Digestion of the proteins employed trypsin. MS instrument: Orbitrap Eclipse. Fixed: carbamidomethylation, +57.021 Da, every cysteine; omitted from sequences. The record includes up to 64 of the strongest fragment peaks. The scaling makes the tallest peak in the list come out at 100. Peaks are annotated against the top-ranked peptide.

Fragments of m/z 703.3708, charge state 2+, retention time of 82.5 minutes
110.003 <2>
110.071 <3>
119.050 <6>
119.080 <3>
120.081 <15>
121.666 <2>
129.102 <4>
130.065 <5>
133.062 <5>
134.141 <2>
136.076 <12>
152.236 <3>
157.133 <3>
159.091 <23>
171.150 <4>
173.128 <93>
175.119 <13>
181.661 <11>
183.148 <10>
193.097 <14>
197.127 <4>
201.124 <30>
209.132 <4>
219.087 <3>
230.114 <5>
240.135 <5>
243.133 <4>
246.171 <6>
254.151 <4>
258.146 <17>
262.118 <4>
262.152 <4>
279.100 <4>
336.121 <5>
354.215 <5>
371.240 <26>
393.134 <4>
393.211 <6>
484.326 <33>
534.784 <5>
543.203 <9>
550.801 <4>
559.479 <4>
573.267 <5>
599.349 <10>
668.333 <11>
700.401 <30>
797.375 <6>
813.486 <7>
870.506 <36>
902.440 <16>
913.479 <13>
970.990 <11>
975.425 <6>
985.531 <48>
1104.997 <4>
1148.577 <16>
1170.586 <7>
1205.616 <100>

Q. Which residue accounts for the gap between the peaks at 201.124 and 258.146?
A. That is a gap of 57.022, so it matches glycine (G) (residue mass 57.021).

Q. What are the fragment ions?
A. imm(Y) = 136.076, a2 = 173.128, y1 = 175.119, internal-PV = 197.127, b2 = 201.124, b3-18 = 240.135, b3 = 258.146, internal-YD = 279.100, internal-GYD = 336.121, y3-17 = 354.215, y3 = 371.240, y4 = 484.326, y5 = 599.349, y6 = 700.401, y7 = 813.486, y8 = 870.506, y9 = 985.531, y11 = 1205.616

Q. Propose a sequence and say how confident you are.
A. TVGYDGLTDIPVR, probability 99%

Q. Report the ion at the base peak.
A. The peak at m/z 1205.616 is the ion y11, which here means the last 11 residues (GYDGLTDIPVR), charge 1+.

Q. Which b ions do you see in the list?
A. b2 and b3.

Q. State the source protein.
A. Carboxylesterase NlhH (nlhH, P9WK87), residues 58 to 70.

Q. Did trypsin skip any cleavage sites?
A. No missed cleavages.